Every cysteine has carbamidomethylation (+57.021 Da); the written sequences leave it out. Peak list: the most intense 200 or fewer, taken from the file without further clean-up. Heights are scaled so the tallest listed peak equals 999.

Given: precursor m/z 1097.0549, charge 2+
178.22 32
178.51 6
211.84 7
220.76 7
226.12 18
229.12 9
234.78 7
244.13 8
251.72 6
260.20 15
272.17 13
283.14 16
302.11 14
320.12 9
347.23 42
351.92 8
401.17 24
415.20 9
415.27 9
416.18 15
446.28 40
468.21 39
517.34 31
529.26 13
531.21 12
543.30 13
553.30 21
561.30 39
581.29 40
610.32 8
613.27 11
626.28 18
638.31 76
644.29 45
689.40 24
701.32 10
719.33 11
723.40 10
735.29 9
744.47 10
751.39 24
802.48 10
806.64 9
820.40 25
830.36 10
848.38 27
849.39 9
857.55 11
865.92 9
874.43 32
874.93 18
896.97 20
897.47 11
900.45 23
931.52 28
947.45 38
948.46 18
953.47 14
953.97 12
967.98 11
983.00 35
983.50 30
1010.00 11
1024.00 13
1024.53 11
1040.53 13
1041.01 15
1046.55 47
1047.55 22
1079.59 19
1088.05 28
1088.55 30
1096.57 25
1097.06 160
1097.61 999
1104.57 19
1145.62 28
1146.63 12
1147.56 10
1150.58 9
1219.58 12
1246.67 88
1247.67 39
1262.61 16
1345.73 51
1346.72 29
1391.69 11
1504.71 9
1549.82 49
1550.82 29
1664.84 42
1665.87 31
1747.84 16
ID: IDGDKDGFVTVDELKDWIK
Probability correct: 0.99
Monoisotopic mass: 2192.1001 Da; Mass error: -2.2 ppm; Share of listed intensity explained: 42%; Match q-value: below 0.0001; Organism: Homo sapiens
Annotation:
- b(2), 229.12
- internal DK, 244.13
- y(2), 260.20
- internal DW, 302.11
- internal DGF, 320.12
- b(4), 401.17
- internal DGDK, 416.18
- y(3), 446.28
- b(5), 529.26
- y(4)-H2O, 543.30
- y(4), 561.30
- b(6)-H2O, 626.28
- b(6), 644.29
- y(5), 689.40
- b(7), 701.32
- y(6), 802.48
- b(8)-H2O, 830.36
- b(8), 848.38
- b(8) M+1, 849.39
- b(16)-NH3 2+, 865.92
- b(16) 2+, 874.43
- b(16) 2+ M+1, 874.93
- y(15) 2+, 896.97
- y(15) 2+ M+1, 897.47
- y(7), 931.52
- b(9), 947.45
- y(17) 2+, 983.00
- y(17) 2+ M+1, 983.50
- b(18) 2+, 1024.00
- y(18) 2+, 1040.53
- y(8), 1046.55
- y(8) M+1, 1047.55
- precursor-H2O 2+, 1088.05
- precursor-H2O 2+ M+1, 1088.55
- precursor 2+, 1097.06
- y(9), 1145.62
- y(9) M+1, 1146.63
- b(11), 1147.56
- y(10), 1246.67
- y(10) M+1, 1247.67
- b(12), 1262.61
- y(11), 1345.73
- b(14), 1504.71
- y(13), 1549.82
- y(13) M+1, 1550.82
- y(14), 1664.84
- b(16), 1747.84

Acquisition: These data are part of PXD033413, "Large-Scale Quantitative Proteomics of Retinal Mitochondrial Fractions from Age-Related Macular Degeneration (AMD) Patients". The sample under study is from Homo sapiens. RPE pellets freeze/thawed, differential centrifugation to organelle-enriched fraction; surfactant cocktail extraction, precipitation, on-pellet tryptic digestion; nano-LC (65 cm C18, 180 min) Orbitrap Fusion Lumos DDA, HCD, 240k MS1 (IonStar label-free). Conditions of this sample: material: retinal pigment epithelium, organelle-enriched fraction; clinical group: no AMD (Minnesota Grading System stage 1). Proteins were proteolysed with trypsin. For these measurements the instrument was Orbitrap Fusion Lumos.